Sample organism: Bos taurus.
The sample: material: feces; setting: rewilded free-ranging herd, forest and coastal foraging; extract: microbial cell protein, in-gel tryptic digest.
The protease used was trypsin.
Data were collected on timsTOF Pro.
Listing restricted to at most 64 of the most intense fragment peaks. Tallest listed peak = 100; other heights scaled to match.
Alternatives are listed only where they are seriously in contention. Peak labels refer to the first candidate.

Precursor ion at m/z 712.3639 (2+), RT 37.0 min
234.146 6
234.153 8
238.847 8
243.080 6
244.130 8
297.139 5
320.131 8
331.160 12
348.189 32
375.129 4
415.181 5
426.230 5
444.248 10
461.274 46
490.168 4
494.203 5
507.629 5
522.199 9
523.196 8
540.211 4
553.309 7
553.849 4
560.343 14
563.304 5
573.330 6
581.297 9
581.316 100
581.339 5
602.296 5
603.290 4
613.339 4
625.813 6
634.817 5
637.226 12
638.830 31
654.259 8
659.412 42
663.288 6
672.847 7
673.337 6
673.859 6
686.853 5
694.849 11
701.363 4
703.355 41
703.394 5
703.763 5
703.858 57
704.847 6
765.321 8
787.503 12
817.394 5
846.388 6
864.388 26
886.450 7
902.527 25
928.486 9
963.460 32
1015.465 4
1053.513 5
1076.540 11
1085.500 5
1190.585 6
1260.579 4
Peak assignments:
y2 234.146
DK internal 244.130
y3-NH3 331.160
y3 348.189
DGW[Oxidation] internal 375.129
y4-NH3 444.248
y4 461.274
a4 494.203
b4 522.199
y5 560.343
y10^2 581.316
b5 637.226
y11^2 638.830
y6 659.412
prec-H2O^2 703.355
prec-NH3^2 703.858
b6 765.321
y7 787.503
b7-H2O 846.388
b7 864.388
y8 902.527
b8 963.460
b9 1076.540
b10 1190.585
b11-NH3 1260.579
Peptide call: FDGW[Oxidation]DKVVLNSK
Confidence: favoured
Precursor neutral mass: 1422.713 Da